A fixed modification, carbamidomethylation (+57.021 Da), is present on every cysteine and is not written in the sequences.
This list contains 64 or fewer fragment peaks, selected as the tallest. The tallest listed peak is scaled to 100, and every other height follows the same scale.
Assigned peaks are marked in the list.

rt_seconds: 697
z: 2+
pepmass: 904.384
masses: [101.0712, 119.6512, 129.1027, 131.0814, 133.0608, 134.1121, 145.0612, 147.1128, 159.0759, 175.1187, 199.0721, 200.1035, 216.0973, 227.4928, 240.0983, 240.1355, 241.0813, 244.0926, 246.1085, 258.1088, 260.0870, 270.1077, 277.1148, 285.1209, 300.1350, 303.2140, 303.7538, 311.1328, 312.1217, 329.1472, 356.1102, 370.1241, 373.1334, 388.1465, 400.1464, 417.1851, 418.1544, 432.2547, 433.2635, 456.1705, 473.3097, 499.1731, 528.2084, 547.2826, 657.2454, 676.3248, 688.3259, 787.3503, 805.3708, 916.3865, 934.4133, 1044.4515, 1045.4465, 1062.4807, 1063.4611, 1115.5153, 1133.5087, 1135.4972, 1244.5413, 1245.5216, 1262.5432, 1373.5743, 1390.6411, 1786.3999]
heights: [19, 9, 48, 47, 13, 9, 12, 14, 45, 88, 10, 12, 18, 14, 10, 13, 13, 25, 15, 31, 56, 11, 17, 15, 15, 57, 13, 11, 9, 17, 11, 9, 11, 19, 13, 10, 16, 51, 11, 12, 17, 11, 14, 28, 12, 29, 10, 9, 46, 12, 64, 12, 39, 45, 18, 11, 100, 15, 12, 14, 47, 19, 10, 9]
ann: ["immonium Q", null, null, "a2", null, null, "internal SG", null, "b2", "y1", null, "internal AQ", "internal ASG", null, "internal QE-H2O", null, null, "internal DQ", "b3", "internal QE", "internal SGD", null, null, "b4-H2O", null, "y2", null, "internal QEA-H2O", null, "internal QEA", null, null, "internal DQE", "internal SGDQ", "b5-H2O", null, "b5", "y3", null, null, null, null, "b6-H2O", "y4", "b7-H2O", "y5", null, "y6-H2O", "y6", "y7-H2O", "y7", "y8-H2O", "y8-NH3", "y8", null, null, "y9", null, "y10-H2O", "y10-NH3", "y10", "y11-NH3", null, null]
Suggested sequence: SASGDQEAQEEEDEKR, very high, 99%
Molecular formula: C69H110N22O35; Calculated monoisotopic mass: 1806.7504 Da; Matched intensity: 75%; Precursor neutral mass: 1806.753 Da

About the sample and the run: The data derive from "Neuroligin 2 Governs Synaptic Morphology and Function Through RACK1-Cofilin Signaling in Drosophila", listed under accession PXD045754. Species sampled: Drosophila melanogaster. Conditions of this sample: extract: affinity pull-down. The digesting enzyme was trypsin. Run on Q Exactive, fragmented with HCD.